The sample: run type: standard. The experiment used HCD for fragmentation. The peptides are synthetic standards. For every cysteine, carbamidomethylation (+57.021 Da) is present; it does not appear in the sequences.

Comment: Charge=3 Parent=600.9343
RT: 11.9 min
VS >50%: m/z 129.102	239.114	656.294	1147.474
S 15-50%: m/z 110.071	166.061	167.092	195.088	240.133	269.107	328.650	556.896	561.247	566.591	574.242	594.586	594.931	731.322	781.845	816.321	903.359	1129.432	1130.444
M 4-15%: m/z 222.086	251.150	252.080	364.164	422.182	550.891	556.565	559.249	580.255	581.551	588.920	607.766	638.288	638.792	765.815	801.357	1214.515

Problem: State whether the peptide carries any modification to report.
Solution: No.

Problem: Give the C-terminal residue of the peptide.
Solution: Arginine (R).

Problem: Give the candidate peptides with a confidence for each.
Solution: THTGEKPFSCPHCSR
Est. probability: 0.99

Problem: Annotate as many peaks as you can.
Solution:
| m/z | ion |
|---|---|
| 422.182 | y3 |
| 656.294 | y5 |
| 328.650 | y5^2+ |
| 816.321 | y6 |
| 903.359 | y7 |
| 1147.474 | y9 |
| 574.242 | y9^2+ |
| 638.288 | y10^2+ |
| 731.322 | y12^2+ |
| 781.845 | y13^2+ |
| 239.114 | b2 |
| 1130.444 | y9-NH3 |
| 594.931 | precursor-H2O^3+ |
| 110.071 | imm H |
| 638.792 | y10^2+ isotope |

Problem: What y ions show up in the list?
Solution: y3, y5, y6, y7, y9, y10, y12 and y13.

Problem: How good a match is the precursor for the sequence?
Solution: m/z calculated: 600.9350. Resulting error: -1.2 ppm.

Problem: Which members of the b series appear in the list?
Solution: b2.

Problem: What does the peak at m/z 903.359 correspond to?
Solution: The ion y7 gives the peak at m/z 903.359; it corresponds to the last 7 residues (SCPHCSR), charge 1+.